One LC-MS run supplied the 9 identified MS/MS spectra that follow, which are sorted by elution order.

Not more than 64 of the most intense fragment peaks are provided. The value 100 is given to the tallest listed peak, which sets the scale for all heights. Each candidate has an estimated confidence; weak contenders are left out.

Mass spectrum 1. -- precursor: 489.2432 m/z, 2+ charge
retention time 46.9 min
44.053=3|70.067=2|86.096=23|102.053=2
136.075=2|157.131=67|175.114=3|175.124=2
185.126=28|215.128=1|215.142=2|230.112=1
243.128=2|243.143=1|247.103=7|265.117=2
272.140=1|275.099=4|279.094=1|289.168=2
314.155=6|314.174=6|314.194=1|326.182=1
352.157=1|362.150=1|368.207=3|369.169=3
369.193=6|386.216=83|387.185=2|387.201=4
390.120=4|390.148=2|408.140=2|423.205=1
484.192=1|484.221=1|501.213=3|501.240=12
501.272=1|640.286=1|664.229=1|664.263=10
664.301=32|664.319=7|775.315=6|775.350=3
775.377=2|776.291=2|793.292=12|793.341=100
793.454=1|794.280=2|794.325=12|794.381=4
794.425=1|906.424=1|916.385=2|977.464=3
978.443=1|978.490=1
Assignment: AIEYDPNR (prob. 99%)
Peak labels: 70.067 [Imm-P] | 86.096 [Imm-L/I] | 102.053 [Imm-E] | 136.075 [Imm-Y] | 157.131 [a2] | 175.124 [y1] | 185.126 [b2] | 272.140 [y2-NH3] | 279.094 [int YD] | 289.168 [y2] | 314.174 [b3] | 368.207 [y3-H2O] | 369.193 [y3-NH3] | 386.216 [y3] | 408.140 [int EYD] | 484.221 [y4-NH3] | 501.240 [y4] | 664.301 [y5] | 775.350 [y6-H2O] | 776.291 [y6-NH3] | 793.341 [y6] | 906.424 [y7] | 977.464 [precursor]

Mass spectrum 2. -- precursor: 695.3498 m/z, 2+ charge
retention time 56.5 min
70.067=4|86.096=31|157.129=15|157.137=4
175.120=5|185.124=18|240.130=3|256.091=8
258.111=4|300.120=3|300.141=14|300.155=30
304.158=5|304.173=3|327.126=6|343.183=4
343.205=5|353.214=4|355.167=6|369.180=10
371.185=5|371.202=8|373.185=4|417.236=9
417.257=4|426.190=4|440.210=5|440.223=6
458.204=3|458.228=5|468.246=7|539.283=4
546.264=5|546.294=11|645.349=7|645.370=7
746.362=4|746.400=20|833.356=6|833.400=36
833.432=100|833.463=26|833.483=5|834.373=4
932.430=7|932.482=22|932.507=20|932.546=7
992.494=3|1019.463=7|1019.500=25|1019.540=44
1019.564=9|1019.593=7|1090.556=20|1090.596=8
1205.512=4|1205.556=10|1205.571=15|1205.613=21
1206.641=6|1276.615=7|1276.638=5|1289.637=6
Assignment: LADASVSTVEIER (prob. 99%)
Peak labels: 86.096 [Imm-L/I] | 157.137 [a2] | 175.120 [y1] | 185.124 [b2] | 258.111 [int ADA] | 300.155 [b3] | 304.158 [y2] | 371.185 [b4] | 417.236 [y3] | 440.210 [b5-H2O] | 458.228 [b5] | 539.283 [b6-H2O] | 546.294 [y4] | 645.349 [y5] | 746.400 [y6] | 833.432 [y7] | 932.507 [y8] | 1019.540 [y9] | 1090.556 [y10] | 1205.613 [y11] | 1276.638 [y12]

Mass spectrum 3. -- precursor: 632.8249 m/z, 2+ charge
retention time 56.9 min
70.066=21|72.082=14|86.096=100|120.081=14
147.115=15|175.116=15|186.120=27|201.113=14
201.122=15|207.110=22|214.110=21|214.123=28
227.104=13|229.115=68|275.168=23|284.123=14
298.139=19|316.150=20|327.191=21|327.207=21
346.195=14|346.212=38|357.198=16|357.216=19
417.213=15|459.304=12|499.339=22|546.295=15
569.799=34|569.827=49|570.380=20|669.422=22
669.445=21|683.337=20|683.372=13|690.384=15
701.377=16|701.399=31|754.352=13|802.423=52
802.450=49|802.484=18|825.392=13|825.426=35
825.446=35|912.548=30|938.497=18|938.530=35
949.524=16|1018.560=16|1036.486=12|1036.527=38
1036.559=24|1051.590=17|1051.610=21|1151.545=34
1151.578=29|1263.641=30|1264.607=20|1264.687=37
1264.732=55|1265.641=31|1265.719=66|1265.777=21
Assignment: IDSFTNQIAGAK (prob. 99%)
Peak labels: 86.096 [Imm-L/I] | 120.081 [Imm-F] | 147.115 [y1] | 201.122 [a2] | 229.115 [b2] | 275.168 [y3] | 298.139 [b3-H2O] | 316.150 [b3] | 346.212 [y4] | 459.304 [y5] | 701.399 [y7] | 802.450 [y8] | 949.524 [y9] | 1018.560 [y10-H2O] | 1036.527 [y10] | 1151.578 [y11]

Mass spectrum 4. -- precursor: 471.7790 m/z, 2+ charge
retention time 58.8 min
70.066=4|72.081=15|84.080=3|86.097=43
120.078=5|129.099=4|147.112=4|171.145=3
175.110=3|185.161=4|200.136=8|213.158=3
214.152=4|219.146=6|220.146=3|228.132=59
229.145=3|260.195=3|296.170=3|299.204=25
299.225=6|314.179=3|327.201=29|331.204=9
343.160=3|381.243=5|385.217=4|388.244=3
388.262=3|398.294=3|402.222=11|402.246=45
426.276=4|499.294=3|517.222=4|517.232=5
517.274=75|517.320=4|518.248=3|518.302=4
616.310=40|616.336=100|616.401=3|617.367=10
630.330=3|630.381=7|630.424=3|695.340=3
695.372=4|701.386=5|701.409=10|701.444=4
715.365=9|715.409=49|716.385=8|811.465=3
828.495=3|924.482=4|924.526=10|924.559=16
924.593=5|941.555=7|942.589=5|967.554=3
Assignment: GGLVVDAGVR (prob. 99%)
Peak labels: 72.081 [Imm-V] | 86.097 [Imm-L/I] | 185.161 [int LV-CO] | 200.136 [a3] | 213.158 [int LV] | 228.132 [b3] | 299.204 [a4] | 314.179 [y3-NH3] | 327.201 [b4] | 331.204 [y3] | 343.160 [int VDAG] | 385.217 [y4-NH3] | 402.246 [y4] | 426.276 [b5] | 517.274 [y5] | 616.336 [y6] | 715.409 [y7] | 811.465 [y8-NH3] | 828.495 [y8]

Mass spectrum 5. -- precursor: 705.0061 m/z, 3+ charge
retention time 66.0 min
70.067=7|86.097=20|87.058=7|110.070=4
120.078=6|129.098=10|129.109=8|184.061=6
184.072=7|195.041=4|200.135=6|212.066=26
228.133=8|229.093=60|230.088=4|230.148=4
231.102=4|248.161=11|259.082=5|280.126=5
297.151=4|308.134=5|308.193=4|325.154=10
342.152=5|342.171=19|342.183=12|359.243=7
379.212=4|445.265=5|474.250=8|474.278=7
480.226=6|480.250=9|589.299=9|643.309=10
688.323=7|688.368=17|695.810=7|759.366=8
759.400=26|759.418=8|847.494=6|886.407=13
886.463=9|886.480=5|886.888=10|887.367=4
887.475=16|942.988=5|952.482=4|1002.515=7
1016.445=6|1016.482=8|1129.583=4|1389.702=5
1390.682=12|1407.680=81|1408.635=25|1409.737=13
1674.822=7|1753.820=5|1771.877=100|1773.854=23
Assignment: NNLPPIHNVDENIYTMTK (prob. 90%)
Peak labels: 70.067 [Imm-P] | 86.097 [Imm-L/I] | 87.058 [a1] | 110.070 [Imm-H] | 212.066 [b2-NH3] | 228.133 [int NL] | 229.093 [b2] | 230.148 [y2-H2O] | 248.161 [y2] | 308.193 [int LPP] | 325.154 [b3-NH3] | 342.183 [b3] | 379.212 [y3] | 480.250 [y4] | 643.309 [y5] | 886.463 [y15 2+] | 942.988 [y16 2+] | 1674.822 [y14] | 1771.877 [y15]

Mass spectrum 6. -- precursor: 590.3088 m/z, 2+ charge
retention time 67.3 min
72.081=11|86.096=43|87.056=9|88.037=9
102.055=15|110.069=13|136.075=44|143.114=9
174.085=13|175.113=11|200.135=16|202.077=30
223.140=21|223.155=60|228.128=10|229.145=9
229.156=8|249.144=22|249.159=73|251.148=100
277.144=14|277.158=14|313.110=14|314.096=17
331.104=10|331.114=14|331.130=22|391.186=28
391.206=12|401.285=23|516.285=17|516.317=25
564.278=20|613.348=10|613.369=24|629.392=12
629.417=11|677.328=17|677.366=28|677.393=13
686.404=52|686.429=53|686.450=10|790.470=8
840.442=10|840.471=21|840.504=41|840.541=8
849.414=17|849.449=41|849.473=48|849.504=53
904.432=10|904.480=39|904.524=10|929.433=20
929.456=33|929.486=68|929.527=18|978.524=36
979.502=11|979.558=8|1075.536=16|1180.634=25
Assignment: NSEYGLDILR (prob. 99%)
Peak labels: 86.096 [Imm-L/I] | 87.056 [a1] | 88.037 [Imm-D] | 102.055 [Imm-E] | 136.075 [Imm-Y] | 174.085 [a2] | 175.113 [y1] | 202.077 [b2] | 313.110 [b3-H2O] | 314.096 [b3-NH3] | 331.130 [b3] | 401.285 [y3] | 516.317 [y4] | 629.392 [y5] | 686.429 [y6] | 849.473 [y7] | 978.524 [y8]

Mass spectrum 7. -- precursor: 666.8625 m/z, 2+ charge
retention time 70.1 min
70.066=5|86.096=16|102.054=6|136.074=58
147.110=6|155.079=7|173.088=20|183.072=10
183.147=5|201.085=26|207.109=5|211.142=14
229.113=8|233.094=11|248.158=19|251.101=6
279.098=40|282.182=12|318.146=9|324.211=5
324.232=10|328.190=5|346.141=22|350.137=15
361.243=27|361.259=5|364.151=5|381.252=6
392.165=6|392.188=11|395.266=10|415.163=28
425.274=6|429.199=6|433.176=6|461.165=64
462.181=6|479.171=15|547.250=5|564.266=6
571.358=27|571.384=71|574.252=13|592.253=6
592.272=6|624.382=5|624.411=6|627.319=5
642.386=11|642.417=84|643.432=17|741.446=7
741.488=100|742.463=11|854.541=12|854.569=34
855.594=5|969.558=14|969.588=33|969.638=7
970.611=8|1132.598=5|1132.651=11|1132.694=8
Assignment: EAYDLVAPILTK (prob. 99%)
Peak labels: 70.066 [Imm-P] | 86.096 [Imm-L/I] | 102.054 [a1] | 136.074 [Imm-Y] | 147.110 [y1] | 173.088 [a2] | 183.072 [b2-H2O] | 183.147 [int PI-CO] | 201.085 [b2] | 211.142 [int PI] | 229.113 [int DL] | 248.158 [y2] | 251.101 [int YD-CO] | 279.098 [int YD] | 282.182 [int API] | 346.141 [b3-H2O] | 350.137 [int AYD] | 361.243 [y3] | 364.151 [b3] | 381.252 [int LVAP] | 395.266 [int APIL] | 425.274 [int PILT] | 461.165 [b4-H2O] | 479.171 [b4] | 564.266 [a5] | 571.384 [y5] | 574.252 [b5-H2O] | 592.253 [b5] | 624.411 [y6-H2O] | 642.417 [y6] | 741.488 [y7] | 854.569 [y8] | 969.588 [y9] | 1132.651 [y10]

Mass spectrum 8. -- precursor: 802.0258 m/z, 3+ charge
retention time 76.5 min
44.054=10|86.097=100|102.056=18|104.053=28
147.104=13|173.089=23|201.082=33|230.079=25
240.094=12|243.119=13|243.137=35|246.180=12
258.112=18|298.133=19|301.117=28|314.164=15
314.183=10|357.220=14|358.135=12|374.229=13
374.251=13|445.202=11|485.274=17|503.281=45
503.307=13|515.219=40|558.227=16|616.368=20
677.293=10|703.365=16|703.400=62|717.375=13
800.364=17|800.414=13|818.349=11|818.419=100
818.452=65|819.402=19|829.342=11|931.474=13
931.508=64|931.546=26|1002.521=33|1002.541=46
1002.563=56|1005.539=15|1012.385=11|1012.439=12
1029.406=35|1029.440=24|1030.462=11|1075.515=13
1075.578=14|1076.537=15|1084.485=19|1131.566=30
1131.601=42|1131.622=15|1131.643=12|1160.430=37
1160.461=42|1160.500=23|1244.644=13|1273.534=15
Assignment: AENNENKNDMLEALDSIEQVK (prob. 99%)
Peak labels: 86.097 [Imm-L/I] | 102.056 [Imm-E] | 104.053 [Imm-M] | 173.089 [a2] | 201.082 [b2] | 230.079 [int ND] | 240.094 [int EQ-H2O] | 243.137 [y4-H2O 2+] | 246.180 [y2] | 258.112 [int EQ] | 357.220 [y3-NH3] | 358.135 [int ENN] | 374.229 [y3] | 485.274 [y4-H2O] | 503.281 [y4] | 515.219 [b9 2+] | 558.227 [b5] | 616.368 [y5] | 703.400 [y6] | 800.364 [b7] | 800.414 [y7-H2O] | 818.419 [y7] | 931.508 [y8] | 1002.541 [y9] | 1012.385 [b9-NH3] | 1029.440 [b9] | 1131.601 [y10] | 1160.461 [b10] | 1244.644 [y11] | 1273.534 [b11]

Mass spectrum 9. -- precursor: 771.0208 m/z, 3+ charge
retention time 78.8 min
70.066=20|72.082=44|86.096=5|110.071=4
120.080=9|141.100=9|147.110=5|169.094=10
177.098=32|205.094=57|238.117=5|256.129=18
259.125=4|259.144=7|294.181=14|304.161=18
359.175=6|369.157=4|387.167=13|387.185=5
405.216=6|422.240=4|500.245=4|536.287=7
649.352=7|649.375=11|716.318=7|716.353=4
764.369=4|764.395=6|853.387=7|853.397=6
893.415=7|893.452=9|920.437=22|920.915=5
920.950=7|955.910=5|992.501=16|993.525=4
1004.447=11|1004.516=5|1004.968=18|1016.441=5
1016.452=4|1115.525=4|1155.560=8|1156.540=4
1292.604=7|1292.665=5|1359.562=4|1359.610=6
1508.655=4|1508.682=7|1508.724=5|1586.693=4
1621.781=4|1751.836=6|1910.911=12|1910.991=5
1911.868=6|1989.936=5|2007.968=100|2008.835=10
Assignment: GFVPASMITDHYVEDLNQFK (prob. 99%)
Peak labels: 70.066 [Imm-P] | 72.082 [Imm-V] | 86.096 [Imm-L/I] | 110.071 [Imm-H] | 120.080 [Imm-F] | 141.100 [int PA-CO] | 147.110 [y1] | 169.094 [int PA] | 177.098 [a2] | 205.094 [b2] | 238.117 [int PAS-H2O] | 256.129 [int PAS] | 294.181 [y2] | 304.161 [b3] | 387.167 [int PASM] | 405.216 [y3-NH3] | 422.240 [y3] | 500.245 [int PASMI] | 536.287 [y4] | 649.375 [y5] | 764.395 [y6] | 893.452 [y7] | 920.437 [y15 2+] | 920.950 [y15 2+ M+1] | 992.501 [y8] | 1004.447 [y17 2+] | 1155.560 [y9] | 1156.540 [b11] | 1292.604 [y10] | 1508.682 [y12] | 1621.781 [y13] | 1910.911 [y16] | 1989.936 [y17-H2O] | 2007.968 [y17]

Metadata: Sample details: organism: Lactobacillus reuteri; strain: ATCC 23272; material: cell pellet; time: 60 h growth; medium: MRS broth, anaerobic. The protease used was trypsin. Measurements were performed with TripleTOF 5600 as the instrument.